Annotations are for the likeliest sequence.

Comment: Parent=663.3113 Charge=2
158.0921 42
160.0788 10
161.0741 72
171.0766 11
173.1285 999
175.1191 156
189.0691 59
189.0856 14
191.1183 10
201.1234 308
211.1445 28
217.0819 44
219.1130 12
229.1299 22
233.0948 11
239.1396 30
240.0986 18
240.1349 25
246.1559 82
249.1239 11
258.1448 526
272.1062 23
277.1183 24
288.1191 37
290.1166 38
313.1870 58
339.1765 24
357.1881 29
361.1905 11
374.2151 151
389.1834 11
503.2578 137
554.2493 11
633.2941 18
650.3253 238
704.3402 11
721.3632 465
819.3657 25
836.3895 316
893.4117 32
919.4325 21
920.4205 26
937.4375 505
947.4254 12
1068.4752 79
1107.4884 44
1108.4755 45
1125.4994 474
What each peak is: y1-NH3 = 158.09, GM-CO internal = 161.07, a2 = 173.13, y1 = 175.12, GM internal = 189.07, TD-CO internal = 189.09, AF-CO internal = 191.12, b2 = 201.12, TD internal = 217.08, AF internal = 219.11, y2-NH3 = 229.13, MT internal = 233.09, b3-H2O = 240.13, y2 = 246.16, FE-CO internal = 249.12, b3 = 258.14, GMT-H2O internal = 272.11, FE internal = 277.12, TDA internal = 288.12, GMT internal = 290.12, y3-NH3 = 357.19, a4 = 361.19, y3 = 374.22, b4 = 389.18, y4 = 503.26, y10-H2O++ = 554.25, y5-NH3 = 633.29, y5 = 650.33, y6-NH3 = 704.34, y6 = 721.36, y7-NH3 = 819.37, y7 = 836.39, y8-H2O = 919.43, y8 = 937.44, y9 = 1068.48, y10-H2O = 1107.49, y10-NH3 = 1108.48, y10 = 1125.50
Interpretation: SLGMTDAFEQAR
Est. probability: 99%
PTMs: none
Elemental formula: C55H88N16O20S
Calculated mass: 1324.6082 Da
Bond coverage: 10 of 11
Protein match: Serpin B6 (SERPINB6, A0A9L0SEM8)
Location: 397-408
Precursor neutral mass: 1324.608 Da
Order not shown by the fragments: S1-L2

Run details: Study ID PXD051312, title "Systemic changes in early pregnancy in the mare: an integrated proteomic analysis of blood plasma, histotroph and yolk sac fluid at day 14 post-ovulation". Taxon: Equus caballus. Plasma lysed in Na2CO3 with inhibitors, sonicated, urea/thiourea denatured, reduced (DTT), alkylated (iodoacetamide), Lys-C/trypsin digested, lipids precipitated with formic acid, desalted; processed in batches of 12; LC-MS/MS on Orbitrap (Exactive Plus / Exploris 480). The protease used was trypsin. Spectra were acquired by HCD fragmentation.